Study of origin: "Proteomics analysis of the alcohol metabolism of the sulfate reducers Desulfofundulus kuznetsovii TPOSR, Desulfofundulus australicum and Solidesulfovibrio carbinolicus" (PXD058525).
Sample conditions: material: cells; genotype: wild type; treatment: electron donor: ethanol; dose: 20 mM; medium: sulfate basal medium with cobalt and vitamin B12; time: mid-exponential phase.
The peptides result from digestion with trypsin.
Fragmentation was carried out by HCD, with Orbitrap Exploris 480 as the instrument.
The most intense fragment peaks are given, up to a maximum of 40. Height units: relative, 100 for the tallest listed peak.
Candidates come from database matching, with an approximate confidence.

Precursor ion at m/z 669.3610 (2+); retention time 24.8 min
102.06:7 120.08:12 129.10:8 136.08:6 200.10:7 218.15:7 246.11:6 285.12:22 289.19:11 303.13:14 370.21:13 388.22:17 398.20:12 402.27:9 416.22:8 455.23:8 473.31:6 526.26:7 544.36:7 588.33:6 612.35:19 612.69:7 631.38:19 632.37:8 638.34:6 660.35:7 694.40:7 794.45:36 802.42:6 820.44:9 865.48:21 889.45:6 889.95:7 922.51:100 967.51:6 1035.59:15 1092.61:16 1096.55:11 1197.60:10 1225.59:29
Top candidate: SGTGLGAYSAALAAK (99%)
Modifications: none
Calculated monoisotopic mass: 1336.6987 Da
Precursor mass error: +6.5 ppm
Explained intensity: 68%
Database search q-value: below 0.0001
Measured neutral mass: 1336.707 Da
Order taken from the database: S1-T3, A14-K15
Fragment annotation:
ion	m/z
y1-H2O+	129.10
imm Y	136.08
y2+	218.15
b3+	246.11
b4-H2O+	285.12
y3+	289.19
b4+	303.13
a5+	388.22
b5-H2O+	398.20
y4+	402.27
b5+	416.22
b6-H2O+	455.23
y5+	473.31
b7-H2O+	526.26
y6+	544.36
y13-H2O++	588.33
y7+	631.38
prec-H2O++	660.35
y8+	794.45
y9+	865.48
y10+	922.51
y11+	1035.59
y12+	1092.61